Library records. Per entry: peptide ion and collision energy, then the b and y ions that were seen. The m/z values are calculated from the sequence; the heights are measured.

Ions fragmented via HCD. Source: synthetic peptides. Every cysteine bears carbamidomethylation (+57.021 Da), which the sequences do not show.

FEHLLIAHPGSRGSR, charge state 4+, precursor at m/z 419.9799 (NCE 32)
175.119 30 y1
239.465 60 y7+++
277.118 20 b2
285.151 50 y8+++
308.830 10 y9+++
310.167 60 y6++
319.172 20 y3
346.525 20 y10+++
358.694 999 y7++
384.220 10 y11+++
414.177 120 b3
427.223 130 y8++
462.742 220 y9++
467.600 50 y13+++
475.274 10 y4
519.284 230 y10++
527.261 80 b4
575.826 270 y11++
619.327 20 y6
632.368 140 y12++
640.345 80 b5
716.380 80 y7
753.429 40 b6
824.466 30 b7

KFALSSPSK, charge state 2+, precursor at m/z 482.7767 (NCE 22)
147.113 80 y1
234.145 20 y2
276.171 170 b2
331.198 100 y3
347.208 40 b3
418.230 60 y4
418.729 30 y8++
460.292 70 b4
505.262 170 y5
618.346 130 y6
634.356 50 b6
689.383 629 y7
818.441 100 b8
836.451 999 y8

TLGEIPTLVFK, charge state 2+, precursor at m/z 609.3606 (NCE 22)
147.113 10 y1
215.139 500 b2
272.160 60 b3
294.181 60 y2
393.250 20 y3
401.203 190 b4
514.287 150 b5
558.837 40 y10++
704.434 549 y6
817.518 180 y7
924.540 30 b9
946.561 60 y8
1003.582 999 y9

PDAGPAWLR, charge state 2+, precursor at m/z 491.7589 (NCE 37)
175.119 280 y1
213.087 629 b2
284.124 150 b3
288.203 70 y2
321.690 50 y5++
341.146 50 b4
474.282 100 y3
545.319 80 y4
642.372 410 y5
699.394 509 y6
770.431 999 y7
885.458 899 y8

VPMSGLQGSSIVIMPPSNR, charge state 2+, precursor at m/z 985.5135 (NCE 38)
175.119 200 y1
197.128 210 b2
289.162 20 y2
376.194 20 y3
415.201 350 b4
473.247 110 y4
557.308 140 y10++
570.299 999 y5
585.307 40 b6
701.340 290 y6
713.365 20 b7
814.424 230 y7
913.492 200 y8
1026.576 70 y9
1057.535 30 b11
1113.609 80 y10
1200.641 70 y11
1257.662 310 y12
1385.721 170 y13
1555.826 30 y15

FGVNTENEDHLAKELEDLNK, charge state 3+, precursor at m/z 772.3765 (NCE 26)
147.113 91 y1
205.097 454 b2
261.156 109 y2
304.166 200 b3
374.240 127 y3
418.208 127 b4
489.267 73 y4
494.769 36 y8++
519.256 36 b5
530.288 36 y9++
572.239 18 b10++
586.830 36 y10++
618.309 54 y5
628.781 18 b11++
648.299 18 b6
655.359 164 y11++
712.873 73 y12++
728.347 36 b13++
731.393 73 y6
777.394 73 y13++
792.868 36 b14++
834.415 291 y14++
860.436 91 y7
898.937 400 y15++
913.931 18 b16++
949.461 527 y16++
971.445 73 b17++
988.531 54 y8
1006.482 999 y17++
1027.987 36 b18++
1056.016 127 y18++
1059.568 91 y9
1084.527 236 y19++
1085.008 291 b19++
1172.652 18 y10
1309.711 36 y11
1327.591 18 b12

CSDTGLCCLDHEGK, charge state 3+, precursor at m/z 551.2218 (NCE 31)
147.113 599 y1
204.134 639 y2
248.070 360 b2
333.177 360 y3
363.097 260 b3
429.692 190 y7++
464.145 70 b4
470.236 539 y4
509.708 999 y8++
521.166 350 b5
566.250 360 y9++
585.263 759 y5
594.760 889 y10++
634.250 210 b6
645.284 809 y11++
698.347 609 y6
702.798 819 y12++
746.314 480 y13++
858.377 979 y7
1018.408 869 y8
1188.514 100 y10

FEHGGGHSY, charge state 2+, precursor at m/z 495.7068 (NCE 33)
182.081 370 y1
269.113 509 y2
277.118 140 b2
357.651 999 y7++
361.654 460 b7++
405.170 280 b8++
406.172 120 y3
414.177 529 b3
422.173 100 y8++
520.215 110 y5
577.237 569 y6
585.242 170 b6
714.295 460 y7
722.300 170 b7
843.338 50 y8